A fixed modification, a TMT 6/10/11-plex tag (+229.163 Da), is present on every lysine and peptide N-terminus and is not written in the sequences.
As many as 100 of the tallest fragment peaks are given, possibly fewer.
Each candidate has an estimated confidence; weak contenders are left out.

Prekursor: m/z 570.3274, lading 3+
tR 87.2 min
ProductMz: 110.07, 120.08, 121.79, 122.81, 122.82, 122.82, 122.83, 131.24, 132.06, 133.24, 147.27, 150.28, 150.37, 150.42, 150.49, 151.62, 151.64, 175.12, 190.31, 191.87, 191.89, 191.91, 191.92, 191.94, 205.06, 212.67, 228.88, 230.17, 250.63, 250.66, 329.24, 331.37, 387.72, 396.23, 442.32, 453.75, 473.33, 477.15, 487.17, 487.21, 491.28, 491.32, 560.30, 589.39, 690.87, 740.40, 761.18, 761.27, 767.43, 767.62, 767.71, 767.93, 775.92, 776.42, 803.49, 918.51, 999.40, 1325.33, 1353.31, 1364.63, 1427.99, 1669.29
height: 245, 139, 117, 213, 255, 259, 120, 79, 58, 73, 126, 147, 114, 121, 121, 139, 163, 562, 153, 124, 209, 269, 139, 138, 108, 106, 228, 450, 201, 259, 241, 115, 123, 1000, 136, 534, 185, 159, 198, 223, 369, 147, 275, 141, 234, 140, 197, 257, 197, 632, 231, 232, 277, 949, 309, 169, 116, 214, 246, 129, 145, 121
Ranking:
1. VLFVDDGSKDR (prob. 99%)
Elemental formula: C70[13C]8H127N17[15N]2O23; Monoisotopic mass: 1707.9561 Da; Bond coverage: 6 of 10; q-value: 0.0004; Measured neutral mass: 1707.960 Da
Peak annotations: 175.12 = y1 +R; 396.23 = y5++; 453.75 = y6++ +D; 690.87 = y10++; 329.24 = b1 +V; 442.32 = b2 +L; 589.39 = b3 +F; 803.49 = b5 +VD; 918.51 = b6 +D; 767.93 = b10++; 387.72 = y5-NH3++; 120.08 = immonium F; 230.17 = cleaved tag

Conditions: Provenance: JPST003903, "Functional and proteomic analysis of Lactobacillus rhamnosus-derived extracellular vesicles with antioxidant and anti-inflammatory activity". The sample was sourced from Lacticaseibacillus rhamnosus. Recorded for this sample: strain: BS-Pro-8 (KCTC 15876BP); material: bacterial vesicles (extracellular vesicles and cell-derived vesicles, pooled); method: TMT 6-plex, nano-LC C18, Orbitrap Exploris 480; tmt channels: extracellular vesicles and cell-derived vesicles. Proteins were proteolysed with trypsin. Fragmentation | HCD.